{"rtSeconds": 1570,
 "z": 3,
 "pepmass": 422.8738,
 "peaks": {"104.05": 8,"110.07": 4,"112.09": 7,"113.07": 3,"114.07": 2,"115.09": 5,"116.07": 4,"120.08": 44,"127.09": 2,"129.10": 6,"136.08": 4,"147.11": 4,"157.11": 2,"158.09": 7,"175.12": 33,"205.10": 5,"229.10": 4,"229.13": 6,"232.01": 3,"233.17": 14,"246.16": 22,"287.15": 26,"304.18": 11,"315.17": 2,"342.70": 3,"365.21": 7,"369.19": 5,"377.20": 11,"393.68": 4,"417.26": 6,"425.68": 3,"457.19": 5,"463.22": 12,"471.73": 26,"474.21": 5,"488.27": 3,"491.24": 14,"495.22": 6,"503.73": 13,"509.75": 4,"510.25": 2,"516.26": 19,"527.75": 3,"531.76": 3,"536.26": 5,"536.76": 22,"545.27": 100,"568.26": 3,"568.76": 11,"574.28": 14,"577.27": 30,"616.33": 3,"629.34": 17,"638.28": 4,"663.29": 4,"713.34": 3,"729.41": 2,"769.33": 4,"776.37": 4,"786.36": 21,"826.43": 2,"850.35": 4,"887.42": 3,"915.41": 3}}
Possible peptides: {"LFRPDM[Oxidation]NMAR": "99%"}
Molecular formula: C53H87N17O15S2
Precursor error: -1.0 ppm
Share of listed intensity explained: 74%
Cleavages seen: 8 of 9
Protein match: Branched-chain-amino-acid aminotransferase (FUG_LOCUS187972, A0A2H3FCL3)
Taxon: Gibberella zeae
Measured neutral mass: 1265.600 Da
Order not fixed by the main ion series: P4-D5
What each peak is:
104.05 imm. M
112.09 imm. R-NH3
120.08 imm. F
157.11 y1-H2O
158.09 y1-NH3
175.12 y1
229.13 y2-NH3
233.17 a2
246.16 y2
304.18 internal-FR
315.17 b5(2+)
369.19 internal-RPD
377.20 y3
393.68 y7-CH4SO(2+)
417.26 b3
425.68 y7(2+)
471.73 y8-CH4SO(2+)
474.21 y4-NH3
491.24 y4
495.22 y8-NH3(2+)
503.73 y8(2+)
516.26 internal-FRPD
545.27 y9-CH4SO(2+)
568.26 y9-H2O(2+)
568.76 y9-NH3(2+)
574.28 y5-CH4SO
577.27 y9(2+)
629.34 b5
638.28 y5
776.37 b6
786.36 y7-CH4SO
850.35 y7

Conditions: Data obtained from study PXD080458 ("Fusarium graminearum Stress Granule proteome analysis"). The sample was prepared from Fusarium graminearum. Recorded for this sample: extract: stress granule-enriched fraction. Digestion protease: trypsin. What were the spectra measured on? Q Exactive.